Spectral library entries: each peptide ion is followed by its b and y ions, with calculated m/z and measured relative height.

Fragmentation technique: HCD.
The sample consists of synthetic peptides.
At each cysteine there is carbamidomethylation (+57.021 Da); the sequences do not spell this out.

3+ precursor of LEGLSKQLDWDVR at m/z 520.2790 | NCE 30
175.119 800 y1, 243.134 3701 b2, 274.187 3798 y2, 300.155 1000 b3, 389.214 1000 y3, 530.283 1100 y8²⁺, 573.799 2199 y9²⁺, 575.294 3200 y4,
628.366 100 b6, 630.341 400 y10²⁺, 658.852 9999 y11²⁺, 690.321 2700 y5, 723.373 4199 y12²⁺, 756.425 400 b7, 803.405 2700 y6, 931.463 3501 y7,
1059.558 400 y8, 1146.590 400 y9

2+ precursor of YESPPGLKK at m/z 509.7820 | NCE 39
147.113 2900 y1, 271.687 400 y5²⁺, 275.208 1999 y2, 293.113 6201 b2, 320.213 1200 y6²⁺, 363.729 300 y7²⁺, 380.145 600 b3, 388.292 400 y3,
445.313 1000 y4, 542.366 7099 y5, 639.419 9999 y6, 726.451 7797 y7, 855.493 1600 y8

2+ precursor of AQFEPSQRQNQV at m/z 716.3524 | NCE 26
200.103 4299 b2, 246.145 200 y2, 347.171 1999 b3, 360.188 200 y3, 476.214 1899 b4, 478.749 2300 y8²⁺, 543.270 100 y9²⁺, 593.784 200 b10²⁺,
616.805 900 y10²⁺, 644.347 600 y5, 657.813 1200 b11²⁺, 680.834 200 y11²⁺, 772.406 200 y6, 788.357 100 b7, 859.438 400 y7, 944.458 200 b8,
956.491 9999 y8, 1072.517 400 b9, 1085.533 1700 y9, 1186.560 600 b10, 1232.602 2900 y10

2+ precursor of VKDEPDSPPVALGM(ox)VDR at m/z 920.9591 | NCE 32
175.119 3547 y1, 228.171 3979 b2, 290.146 645 y2, 343.198 4194 b3, 389.214 538 y3, 472.240 6020 b4, 487.260 215 y9²⁺, 535.787 3440 y10²⁺,
569.293 323 b5, 579.303 215 y11²⁺, 593.271 2903 y5, 653.338 645 b13²⁺, 684.320 3010 b6, 685.343 1827 y13²⁺, 706.355 1505 y6, 749.864 107 y14²⁺,
771.352 2580 b7, 777.392 2580 y7, 868.405 538 b8, 871.425 1612 y16²⁺, 876.461 538 y8, 973.514 3225 y9, 1064.526 430 b10, 1070.566 7851 y10,
1135.563 538 b11, 1157.598 4087 y11, 1248.647 538 b12, 1272.625 860 y12, 1305.668 9999 b13, 1369.678 7094 y13, 1498.721 645 y14, 1613.748 1505 y15,
1666.799 215 b16

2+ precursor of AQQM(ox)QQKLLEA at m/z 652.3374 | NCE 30
200.103 9999 b2, 219.098 3703 y2, 328.162 3332 b3, 332.182 2037 y3, 430.208 3703 b7²⁺, 475.197 2407 b4, 486.750 6113 b8²⁺, 543.292 1111 b9²⁺,
552.790 926 y9²⁺, 573.361 2593 y5, 603.255 2037 b5, 607.814 1296 b10²⁺, 701.419 1296 y6, 731.314 3889 b6, 829.478 1296 y7, 859.409 1666 b7,
972.493 5371 b8, 976.513 1666 y8, 1085.577 3332 b9, 1104.572 1482 y9